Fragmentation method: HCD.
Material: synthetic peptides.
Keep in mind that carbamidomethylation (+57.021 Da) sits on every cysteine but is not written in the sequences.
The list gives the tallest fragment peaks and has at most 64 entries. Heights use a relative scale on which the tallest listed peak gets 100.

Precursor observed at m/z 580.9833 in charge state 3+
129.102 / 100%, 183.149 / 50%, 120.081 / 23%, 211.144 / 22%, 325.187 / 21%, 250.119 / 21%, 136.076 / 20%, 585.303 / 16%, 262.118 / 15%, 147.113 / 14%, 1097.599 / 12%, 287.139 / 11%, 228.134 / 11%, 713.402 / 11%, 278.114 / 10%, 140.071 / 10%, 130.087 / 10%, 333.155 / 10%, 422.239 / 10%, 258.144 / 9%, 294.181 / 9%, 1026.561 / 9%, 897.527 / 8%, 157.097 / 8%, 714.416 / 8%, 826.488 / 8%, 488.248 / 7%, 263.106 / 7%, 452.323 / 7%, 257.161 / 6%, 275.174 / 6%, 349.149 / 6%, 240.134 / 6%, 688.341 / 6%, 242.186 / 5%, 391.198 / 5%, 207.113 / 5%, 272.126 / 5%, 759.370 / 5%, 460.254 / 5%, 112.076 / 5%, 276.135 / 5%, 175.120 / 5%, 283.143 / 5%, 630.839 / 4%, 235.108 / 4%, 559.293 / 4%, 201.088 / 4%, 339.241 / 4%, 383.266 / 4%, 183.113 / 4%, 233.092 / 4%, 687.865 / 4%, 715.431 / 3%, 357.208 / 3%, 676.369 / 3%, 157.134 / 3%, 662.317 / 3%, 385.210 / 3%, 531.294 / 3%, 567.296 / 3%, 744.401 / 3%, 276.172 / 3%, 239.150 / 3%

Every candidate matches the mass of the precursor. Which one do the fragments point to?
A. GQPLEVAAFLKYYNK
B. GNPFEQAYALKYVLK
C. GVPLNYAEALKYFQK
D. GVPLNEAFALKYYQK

Answer C: GVPLNYAEALKYFQK. The b and y ions that match come to 3 for A, 1 for B, 14 for C and 6 for D.

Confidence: 0.99
Labelled peaks: [(147.113, "y(1)"), (275.174, "y(2)"), (422.239, "y(3)"), (585.303, "y(4)"), (713.402, "y(5)"), (357.208, "y(5)²⁺"), (826.488, "y(6)"), (897.527, "y(7)"), (1026.561, "y(8)"), (1097.599, "y(9)"), (630.839, "y(10)²⁺"), (687.865, "y(11)²⁺"), (744.401, "y(12)²⁺"), (157.097, "b(2)"), (130.087, "y(1)-NH3"), (257.161, "y(2)-H2O"), (258.144, "y(2)-NH3"), (567.296, "y(4)-H2O"), (129.102, "a(2)"), (183.149, "int(PL-CO)"), (201.088, "int(AE)"), (207.113, "int(YA-CO)"), (211.144, "int(PL)"), (228.134, "int(LN)"), (235.108, "int(YA)"), (242.186, "int(LK)"), (250.119, "int(NY-CO)"), (272.126, "int(AEA)"), (276.135, "int(FQ)"), (278.114, "int(NY)"), (325.187, "int(PLN)"), (349.149, "int(NYA)"), (385.210, "int(AEAL)"), (391.198, "int(LNY)"), (559.293, "int(PLNYA)"), (120.081, "imm. F"), (136.076, "imm. Y")]